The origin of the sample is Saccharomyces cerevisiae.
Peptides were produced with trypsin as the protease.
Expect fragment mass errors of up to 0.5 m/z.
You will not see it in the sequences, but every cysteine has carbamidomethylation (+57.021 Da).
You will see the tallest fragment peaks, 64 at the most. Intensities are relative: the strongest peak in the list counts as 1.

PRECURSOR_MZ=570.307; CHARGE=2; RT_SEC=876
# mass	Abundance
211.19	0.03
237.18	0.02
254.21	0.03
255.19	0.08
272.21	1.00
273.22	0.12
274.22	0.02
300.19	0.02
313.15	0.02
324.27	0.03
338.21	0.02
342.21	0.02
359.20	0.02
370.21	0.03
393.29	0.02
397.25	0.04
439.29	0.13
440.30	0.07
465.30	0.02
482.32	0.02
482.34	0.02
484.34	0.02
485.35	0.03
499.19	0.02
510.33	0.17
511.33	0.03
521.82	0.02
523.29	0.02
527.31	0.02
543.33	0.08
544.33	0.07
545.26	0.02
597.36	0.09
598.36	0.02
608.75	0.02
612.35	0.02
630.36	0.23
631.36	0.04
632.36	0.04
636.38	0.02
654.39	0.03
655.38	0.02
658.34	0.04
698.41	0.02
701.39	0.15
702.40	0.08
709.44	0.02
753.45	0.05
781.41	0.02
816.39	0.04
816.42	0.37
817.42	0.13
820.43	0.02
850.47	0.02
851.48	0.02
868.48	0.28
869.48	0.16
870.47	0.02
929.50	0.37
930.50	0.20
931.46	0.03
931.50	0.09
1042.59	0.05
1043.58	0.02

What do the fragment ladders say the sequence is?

Charge 2+ and m/z 570.307 put the neutral mass of the precursor at 1138.599 Da.

y series from the C-terminal end, starting value H2O + H+ (19.018):
y2 272.21: +253.19 = a gap consistent with P + R
y? 543.33: +271.12 = a gap consistent with D + R
y? 630.36: +87.03 = S
y? 701.39: +71.03 = A
y? 816.42: +115.03 = D
y? 929.50: +113.08 = L/I
y? 1042.59: +113.09 = L/I
MH+ exceeds the last y ion by 97.02, corresponding to P

b-ion ladder, read starting at the N-terminus, from a single proton (1.007):
b2 211.19: +210.18 = a gap consistent with L/I + P
b3 324.27: +113.08 = L/I
b4 439.29: +115.02 = D
b5 510.33: +71.04 = A
b6 597.36: +87.03 = S
b7 654.39: +57.03 = G
b8 753.45: +99.06 = V
b9 868.48: +115.03 = D
Mass difference, last b ion to MH+ minus H2O: 253.12 = a gap consistent with P + R

So far the sequence reads PLLDASGVD[gap 253.19], with masses in place of the unread parts. I and L are not distinguished.

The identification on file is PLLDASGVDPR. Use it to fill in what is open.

- PR: calculated 253.154, observed 253.19
Peptide mass: 1138.598 Da (calculated).

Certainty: 99%
Peaks accounted for: b2+ 211.19; y2-H2O+ 254.21; y2-NH3+ 255.19; y2+ 272.21; b3+ 324.27; y3-NH3+ 370.21; b4+ 439.29; a5+ 482.34; b5+ 510.33; b5+ M+1 511.33; y10++ 521.82; y5+ 543.33; b6+ 597.36; b6+ M+1 598.36; y6-H2O+ 612.35; y6+ 630.36; y6+ M+1 631.36; b7-H2O+ 636.38; b7+ 654.39; y7+ 701.39; y7+ M+1 702.40; b8+ 753.45; y8+ 816.42; y8+ M+1 817.42; b9-H2O+ 850.47; b9+ 868.48; b9+ M+1 869.48; y9+ 929.50; y9+ M+1 930.50; y10+ 1042.59; y10+ M+1 1043.58